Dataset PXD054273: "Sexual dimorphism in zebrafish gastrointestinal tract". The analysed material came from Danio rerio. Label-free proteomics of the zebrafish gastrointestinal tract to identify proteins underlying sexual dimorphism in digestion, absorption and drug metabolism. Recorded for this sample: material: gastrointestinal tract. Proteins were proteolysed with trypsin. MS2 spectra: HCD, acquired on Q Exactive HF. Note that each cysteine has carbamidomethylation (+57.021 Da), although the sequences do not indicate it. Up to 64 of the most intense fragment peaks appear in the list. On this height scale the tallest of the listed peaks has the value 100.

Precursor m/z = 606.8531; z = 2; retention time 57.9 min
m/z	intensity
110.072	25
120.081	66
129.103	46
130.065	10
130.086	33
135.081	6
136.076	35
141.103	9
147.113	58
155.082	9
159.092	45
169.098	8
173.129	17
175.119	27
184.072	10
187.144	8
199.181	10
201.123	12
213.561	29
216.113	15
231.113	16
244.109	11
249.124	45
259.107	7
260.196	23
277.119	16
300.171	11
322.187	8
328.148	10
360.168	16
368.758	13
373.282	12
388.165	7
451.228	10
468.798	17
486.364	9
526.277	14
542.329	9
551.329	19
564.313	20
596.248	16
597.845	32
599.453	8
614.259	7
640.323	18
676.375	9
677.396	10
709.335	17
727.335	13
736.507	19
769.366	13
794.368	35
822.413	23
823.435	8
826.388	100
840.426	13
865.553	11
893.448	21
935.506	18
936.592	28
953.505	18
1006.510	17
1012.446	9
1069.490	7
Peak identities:
| m/z | ion |
|---|---|
| 147.113 | y1 |
| 260.196 | y2 |
| 373.282 | y3 |
| 486.364 | y4 |
| 599.453 | y5 |
| 736.507 | y6 |
| 368.758 | y6^2 |
| 865.553 | y7 |
| 936.592 | y8 |
| 468.798 | y8^2 |
| 542.329 | y9^2 |
| 277.119 | b2 |
| 614.259 | b5 |
| 727.335 | b6 |
| 840.426 | b7 |
| 953.505 | b8 |
| 129.103 | y1-H2O |
| 130.086 | y1-NH3 |
| 259.107 | b2-H2O |
| 596.248 | b5-H2O |
| 709.335 | b6-H2O |
| 822.413 | b7-H2O |
| 935.506 | b8-H2O |
| 249.124 | a2 |
| 597.845 | parent-H2O^2 |
| 451.228 | internal-AEHI |
| 110.072 | immonium H |
| 120.081 | immonium F |
Potential peptides:
- EFAEHILLLK [near certain]
Chemical formula: C58H93N13O15
Monoisotopic mass: 1211.6914 Da
Error: +0.2 ppm
Bond coverage: 9 of 9
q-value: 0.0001
Taxon: Danio rerio
Measured neutral mass: 1211.692 Da
Stretches of unproven order: none